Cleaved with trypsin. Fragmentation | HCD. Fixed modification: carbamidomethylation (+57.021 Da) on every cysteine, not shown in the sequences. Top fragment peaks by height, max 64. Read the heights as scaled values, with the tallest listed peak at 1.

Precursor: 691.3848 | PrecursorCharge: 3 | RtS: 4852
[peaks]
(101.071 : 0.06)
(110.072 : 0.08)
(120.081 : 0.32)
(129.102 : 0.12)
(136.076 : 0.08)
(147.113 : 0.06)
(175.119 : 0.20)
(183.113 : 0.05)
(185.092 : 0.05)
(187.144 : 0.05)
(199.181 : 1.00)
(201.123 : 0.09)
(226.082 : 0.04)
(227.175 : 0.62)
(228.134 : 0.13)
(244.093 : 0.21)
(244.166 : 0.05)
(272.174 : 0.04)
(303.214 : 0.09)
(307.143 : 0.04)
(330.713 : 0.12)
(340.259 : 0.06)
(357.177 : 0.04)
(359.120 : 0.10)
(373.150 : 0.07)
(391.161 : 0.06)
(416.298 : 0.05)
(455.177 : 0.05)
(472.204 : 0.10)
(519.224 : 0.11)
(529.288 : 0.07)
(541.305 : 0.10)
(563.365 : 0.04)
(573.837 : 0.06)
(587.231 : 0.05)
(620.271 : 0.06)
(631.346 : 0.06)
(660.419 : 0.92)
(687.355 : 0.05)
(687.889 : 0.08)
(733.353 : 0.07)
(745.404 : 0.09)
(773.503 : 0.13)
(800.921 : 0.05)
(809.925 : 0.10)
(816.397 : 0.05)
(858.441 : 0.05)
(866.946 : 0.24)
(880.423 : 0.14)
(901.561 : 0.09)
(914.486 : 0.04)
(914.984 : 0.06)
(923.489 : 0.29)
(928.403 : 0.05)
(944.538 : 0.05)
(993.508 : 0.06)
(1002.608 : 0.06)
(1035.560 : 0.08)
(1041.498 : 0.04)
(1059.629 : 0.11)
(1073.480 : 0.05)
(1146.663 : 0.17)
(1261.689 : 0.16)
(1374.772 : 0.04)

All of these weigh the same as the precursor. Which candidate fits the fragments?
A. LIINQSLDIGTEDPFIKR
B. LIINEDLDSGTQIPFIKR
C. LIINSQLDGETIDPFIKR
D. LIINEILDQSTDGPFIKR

B, LIINEDLDSGTQIPFIKR. Matched b and y ions per candidate: 11 for A, 22 for B, 11 for C and 12 for D.

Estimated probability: 0.99
Peak assignments: 175.119 y1, 303.214 y2, 416.298 y3, 563.365 y4, 660.419 y5, 330.713 y5(2+), 773.503 y6, 901.561 y7, 1002.608 y8, 1059.629 y9, 1146.663 y10, 573.837 y10(2+), 1261.689 y11, 631.346 y11(2+), 1374.772 y12, 687.889 y12(2+), 745.404 y13(2+), 809.925 y14(2+), 866.946 y15(2+), 923.489 y16(2+), 227.175 b2, 340.259 b3, 800.921 y14-18(2+), 858.441 y15-17(2+), 914.486 y16-18(2+), 914.984 y16-17(2+), 199.181 a2, 228.134 int IN, 357.177 int INE, 359.120 int NED, 472.204 int INED, 101.071 imm Q, 120.081 imm F
Apparently also in the isolation window: ENFLFLTPDCK, 2+, precursor 692.33. Ions: 147.113 y1, 244.093 b2, 307.143 y2, 391.161 b3, 519.224 y4, 620.271 y5, 733.353 y6, 880.423 y7, 993.508 y8